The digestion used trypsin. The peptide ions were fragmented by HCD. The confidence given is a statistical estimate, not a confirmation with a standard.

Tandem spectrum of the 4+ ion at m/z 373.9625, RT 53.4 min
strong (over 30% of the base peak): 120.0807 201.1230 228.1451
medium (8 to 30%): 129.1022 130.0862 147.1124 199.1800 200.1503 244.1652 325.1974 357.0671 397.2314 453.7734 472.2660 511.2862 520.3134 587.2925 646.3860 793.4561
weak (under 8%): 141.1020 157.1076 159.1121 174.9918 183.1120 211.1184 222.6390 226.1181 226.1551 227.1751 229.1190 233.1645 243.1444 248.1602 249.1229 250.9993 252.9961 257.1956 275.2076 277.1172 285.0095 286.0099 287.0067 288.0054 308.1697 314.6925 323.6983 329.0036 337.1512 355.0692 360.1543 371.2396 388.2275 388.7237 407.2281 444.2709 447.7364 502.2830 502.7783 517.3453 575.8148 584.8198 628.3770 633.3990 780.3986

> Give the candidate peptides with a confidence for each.
RAPFDLFENKKK (confidence 99%)

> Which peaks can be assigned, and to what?
ion	m/z
Imm-F	120.08
y(1)-H2O	129.10
y(1)-NH3	130.09
y(1)	147.11
a(2)	200.15
int DL-CO	201.12
b(2)-NH3	211.12
b(2)	228.15
int DL	229.12
int NK	243.14
int FE-CO	249.12
y(2)-H2O	257.20
y(2)	275.21
int FE	277.12
b(3)-NH3	308.17
y(5)-H2O^2	314.69
y(5)^2	323.70
b(3)	325.20
int PFD	360.15
int NKK	371.24
y(6)-H2O^2	388.23
y(6)^2	397.23
a(4)	444.27
y(7)^2	453.77
b(4)	472.27
y(8)-H2O^2	502.28
y(8)-NH3^2	502.78
y(8)^2	511.29
y(4)	517.35
y(9)-H2O^2	575.81
y(9)^2	584.82
b(5)	587.29
y(5)-H2O	628.38
y(5)	646.39
y(6)	793.46

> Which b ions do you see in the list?
b2, b3, b4 and b5.